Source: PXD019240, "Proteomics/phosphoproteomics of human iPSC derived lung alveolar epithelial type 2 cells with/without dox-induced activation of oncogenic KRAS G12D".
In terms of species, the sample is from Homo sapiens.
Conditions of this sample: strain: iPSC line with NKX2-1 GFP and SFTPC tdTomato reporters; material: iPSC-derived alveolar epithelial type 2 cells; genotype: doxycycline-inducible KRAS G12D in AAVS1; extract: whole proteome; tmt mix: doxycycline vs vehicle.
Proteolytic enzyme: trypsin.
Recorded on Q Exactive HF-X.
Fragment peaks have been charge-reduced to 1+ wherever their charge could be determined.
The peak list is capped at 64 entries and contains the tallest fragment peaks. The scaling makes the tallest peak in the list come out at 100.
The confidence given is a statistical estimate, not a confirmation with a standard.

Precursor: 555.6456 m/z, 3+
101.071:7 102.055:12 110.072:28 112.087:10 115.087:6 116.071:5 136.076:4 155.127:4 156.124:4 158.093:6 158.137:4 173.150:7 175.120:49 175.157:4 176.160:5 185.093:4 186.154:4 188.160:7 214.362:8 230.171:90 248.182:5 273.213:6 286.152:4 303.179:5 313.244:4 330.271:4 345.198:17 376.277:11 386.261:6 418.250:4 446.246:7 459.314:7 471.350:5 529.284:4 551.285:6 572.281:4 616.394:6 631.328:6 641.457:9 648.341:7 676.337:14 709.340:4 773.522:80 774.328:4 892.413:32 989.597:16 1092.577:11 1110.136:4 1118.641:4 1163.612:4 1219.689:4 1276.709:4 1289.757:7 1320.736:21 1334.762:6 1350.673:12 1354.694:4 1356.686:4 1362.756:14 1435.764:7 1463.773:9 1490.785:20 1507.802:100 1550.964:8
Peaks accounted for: imm. Q 101.071, imm. E 102.055, imm. R-NH3 112.087, y1-NH3 158.093, y1 175.120, cleaved tag 230.171, y2-NH3 286.152, y2 303.179, b1 345.198, a2 418.250, b2 446.246, b3-H2O 529.284, a4 648.341, b4 676.337, y4 773.522, b6 892.413, y6 989.597, y7 1118.641, y8 1219.689, y9 1320.736, a8 1334.762, b8 1362.756
Candidate: (+229.16)-DTTETDLK(+229.16)QR (prob. 0.99)
Mods: a TMT 6/10/11-plex tag on the N-terminus and a TMT 6/10/11-plex tag on K8 | Elemental formula: C64[13C]8H123N17[15N]2O25 | Theoretical neutral mass: 1663.9147 Da | Bonds covered: 7 of 9